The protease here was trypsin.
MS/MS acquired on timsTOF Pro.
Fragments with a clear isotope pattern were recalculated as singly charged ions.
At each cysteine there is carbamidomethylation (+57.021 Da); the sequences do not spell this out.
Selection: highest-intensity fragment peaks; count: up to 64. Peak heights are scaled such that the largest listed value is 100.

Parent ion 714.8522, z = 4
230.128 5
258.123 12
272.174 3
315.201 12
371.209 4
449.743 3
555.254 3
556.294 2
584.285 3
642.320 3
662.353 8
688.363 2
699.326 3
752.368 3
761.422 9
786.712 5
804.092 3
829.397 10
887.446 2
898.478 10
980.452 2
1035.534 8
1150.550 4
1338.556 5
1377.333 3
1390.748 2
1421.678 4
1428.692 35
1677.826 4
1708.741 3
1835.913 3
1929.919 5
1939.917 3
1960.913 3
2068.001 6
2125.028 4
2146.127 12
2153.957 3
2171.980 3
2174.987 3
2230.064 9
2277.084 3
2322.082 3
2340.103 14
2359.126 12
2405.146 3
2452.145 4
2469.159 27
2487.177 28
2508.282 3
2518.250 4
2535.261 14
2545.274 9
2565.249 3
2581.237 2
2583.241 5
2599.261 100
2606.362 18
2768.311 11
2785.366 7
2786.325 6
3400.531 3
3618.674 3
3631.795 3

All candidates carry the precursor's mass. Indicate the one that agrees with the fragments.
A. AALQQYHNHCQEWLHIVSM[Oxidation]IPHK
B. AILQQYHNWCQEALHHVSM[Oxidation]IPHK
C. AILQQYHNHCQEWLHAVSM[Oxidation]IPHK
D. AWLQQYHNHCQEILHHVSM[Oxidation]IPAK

The answer is D, AWLQQYHNHCQEILHHVSM[Oxidation]IPAK. Totals of matched b and y ions: 1 for A, 1 for B, 5 for C and 16 for D.

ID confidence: 0.99
Fragment annotation: y3 (315.201); y6 (662.353); y7 (761.422); y8 (898.478); y8^2+ (449.743); y9 (1035.534); y12 (1390.748); y16 (1929.919); y18 (2230.064); y19^3+ (786.712); y20^3+ (829.397); y21 (2599.261); y22 (2785.366); b2 (258.123); b3 (371.209); b16^3+ (699.326); y19-H2O (2340.103); y20-NH3 (2469.159); y21-CH4SO (2535.261); y21-H2O (2581.237); y22-NH3 (2768.311); a2 (230.128); p^2+ (1428.692)